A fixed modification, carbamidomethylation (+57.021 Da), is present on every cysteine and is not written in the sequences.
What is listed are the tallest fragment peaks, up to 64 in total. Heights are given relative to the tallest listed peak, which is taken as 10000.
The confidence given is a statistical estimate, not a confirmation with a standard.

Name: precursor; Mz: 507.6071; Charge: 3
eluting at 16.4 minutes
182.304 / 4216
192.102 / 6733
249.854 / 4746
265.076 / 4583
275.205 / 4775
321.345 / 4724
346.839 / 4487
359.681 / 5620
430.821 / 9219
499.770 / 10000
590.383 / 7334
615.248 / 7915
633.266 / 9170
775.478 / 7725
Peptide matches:
- YTHSGSIANTTLKK - 90%
Formula: C66H109N19O22; Calculated mass: 1519.7995 Da; Mass error: +0.0 ppm; Explained intensity: 40%; Cleavages seen: 4 of 13; Measured neutral mass: 1519.799 Da
Marked peaks: 275.205 (y2), 590.383 (y5), 775.478 (y7), 633.266 (b6), 615.248 (b6-H2O)

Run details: The study asks how the CCCH zinc finger protein MD3 controls male gametocyte development in Plasmodium falciparum. Proximity labelling (BioID) of MD3 in gametocytes, followed by mass spectrometry of the biotinylated proteins, was used to map its interaction network. Sample details: organism: Plasmodium falciparum. enzyme=trypsin. Fragmented by HCD.